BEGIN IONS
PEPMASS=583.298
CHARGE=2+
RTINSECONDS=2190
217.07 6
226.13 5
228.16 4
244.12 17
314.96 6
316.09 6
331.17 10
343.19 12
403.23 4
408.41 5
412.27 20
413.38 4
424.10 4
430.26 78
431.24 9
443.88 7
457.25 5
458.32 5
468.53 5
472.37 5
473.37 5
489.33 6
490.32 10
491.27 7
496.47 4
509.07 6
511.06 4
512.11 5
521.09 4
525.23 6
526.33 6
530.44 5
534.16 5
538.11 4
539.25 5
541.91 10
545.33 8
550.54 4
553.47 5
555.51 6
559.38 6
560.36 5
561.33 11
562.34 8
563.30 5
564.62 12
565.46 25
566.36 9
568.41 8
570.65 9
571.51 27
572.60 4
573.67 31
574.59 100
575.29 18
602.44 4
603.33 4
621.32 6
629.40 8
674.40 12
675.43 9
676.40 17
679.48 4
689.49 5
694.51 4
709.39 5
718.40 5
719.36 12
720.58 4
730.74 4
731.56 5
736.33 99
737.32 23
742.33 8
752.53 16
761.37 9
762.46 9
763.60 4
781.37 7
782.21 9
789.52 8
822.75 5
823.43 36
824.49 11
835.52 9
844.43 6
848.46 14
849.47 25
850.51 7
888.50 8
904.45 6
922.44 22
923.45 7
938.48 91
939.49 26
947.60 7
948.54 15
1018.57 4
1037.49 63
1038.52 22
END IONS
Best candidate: KVDFMDVSPK (prob. 0.99)
Modifications: none | Formula: C52H84N12O16S | Calculated mass: 1164.5849 Da | Matched intensity: 57% | Bonds covered: 8 of 9 | Measured neutral mass: 1164.581 Da
Identified fragments: 226.13 y2-H2O, 228.16 b2, 244.12 y2, 331.17 y3, 343.19 b3, 412.27 y4-H2O or y7++, 430.26 y4, 431.24 y4 iso1, 490.32 b4, 545.33 y5, 574.59 precursor-H2O++, 603.33 b5-H2O, 621.32 b5, 676.40 y6, 718.40 b6-H2O, 719.36 b6-NH3, 736.33 b6, 737.32 b6 iso1, 823.43 y7, 824.49 y7 iso1, 835.52 b7, 904.45 b8-H2O, 922.44 b8, 923.45 b8 iso1, 938.48 y8, 939.49 y8 iso1, 1037.49 y9, 1038.52 y9 iso1

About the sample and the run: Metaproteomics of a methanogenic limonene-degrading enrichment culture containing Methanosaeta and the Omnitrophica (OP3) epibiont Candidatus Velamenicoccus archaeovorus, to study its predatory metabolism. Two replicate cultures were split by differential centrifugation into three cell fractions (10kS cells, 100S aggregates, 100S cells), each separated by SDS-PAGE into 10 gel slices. Differential ultracentrifugation (10 000 S and 100 S), protein extraction, SDS-PAGE with 10 slices per lane, in-gel trypsin digestion, C18 ZipTip cleanup, Easy-nLC II nano-HPLC with LTQ Orbitrap Velos MS/MS. Sample details: run type: fraction series; organism: Methanosaeta and Candidatus Velamenicoccus archaeovorus (enrichment culture); material: cells; medium: methanogenic medium with limonene as carbon source; extract: 10 000 S pellet (10kS cells); fraction: gel slice 04. The digestion used trypsin. Fragmentation by CID; spectra measured on LTQ Orbitrap Velos. Fragments were measured at unit resolution, so match them within 0.5 m/z.